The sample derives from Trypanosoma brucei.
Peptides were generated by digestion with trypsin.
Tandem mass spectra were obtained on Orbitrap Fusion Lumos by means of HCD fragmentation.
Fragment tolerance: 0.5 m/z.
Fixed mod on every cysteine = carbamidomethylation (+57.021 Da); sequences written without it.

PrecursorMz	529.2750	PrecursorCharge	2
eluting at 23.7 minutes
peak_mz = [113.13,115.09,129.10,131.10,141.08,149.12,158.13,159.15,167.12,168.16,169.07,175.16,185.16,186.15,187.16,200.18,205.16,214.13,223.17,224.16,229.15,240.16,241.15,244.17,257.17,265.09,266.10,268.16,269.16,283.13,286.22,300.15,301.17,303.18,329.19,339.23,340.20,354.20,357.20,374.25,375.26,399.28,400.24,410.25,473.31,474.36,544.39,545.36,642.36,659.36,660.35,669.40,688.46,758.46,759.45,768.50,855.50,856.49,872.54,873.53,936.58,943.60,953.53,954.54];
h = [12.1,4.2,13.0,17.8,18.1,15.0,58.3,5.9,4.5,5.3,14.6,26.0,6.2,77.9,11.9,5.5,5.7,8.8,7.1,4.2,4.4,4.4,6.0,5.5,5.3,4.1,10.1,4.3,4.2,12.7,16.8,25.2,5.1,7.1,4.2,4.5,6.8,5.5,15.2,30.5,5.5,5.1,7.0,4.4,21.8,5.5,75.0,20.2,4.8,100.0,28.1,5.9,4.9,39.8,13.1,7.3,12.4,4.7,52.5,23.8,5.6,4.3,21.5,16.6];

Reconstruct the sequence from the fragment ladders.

At charge 2+, a precursor m/z of 529.2750 gives a neutral mass of 1056.535 Da.

y ladder as read from the C-terminus, with water plus a proton (19.018) as the base:
y1 175.16: +156.14 = R
y2 303.18: +128.02 = K/Q
y3 374.25: +71.07 = A
y4 473.31: +99.06 = V
y5 544.39: +71.08 = A
y6 659.36: +114.97 = D
y7 758.46: +99.10 = V
y8 872.54: +114.08 = N
y9 943.60: +71.06 = A
Remainder from the last y ion to MH+: 113.94 = N

From the N-terminus, the b series, with one proton (1.007) as its origin:
b2 186.15: +185.14 = a gap that fits A + N, or G + K/Q (order open)
b3 300.15: +114.00 = N
b4 399.28: +99.13 = V

The matching sequence is NANVDAVAQR, which has a calculated mass of 1056.531 Da. The steps do not tell K from Q, so the letters chosen there are not shown by the ladders.

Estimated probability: 0.99
Explained peaks:
a2	158.13
b2-18	168.16
b2-17	169.07
y1	175.16
b2	186.15
b3-17	283.13
y2-17	286.22
b3	300.15
y2	303.18
y3-17	357.20
y3	374.25
y3 isotope	375.26
b4	399.28
y4	473.31
y4 isotope	474.36
y5	544.39
y5 isotope	545.36
y6-17	642.36
y6	659.36
y6 isotope	660.35
y7	758.46
y7 isotope	759.45
y8-17 or a9	855.50
y8	872.54
y8 isotope	873.53
y9	943.60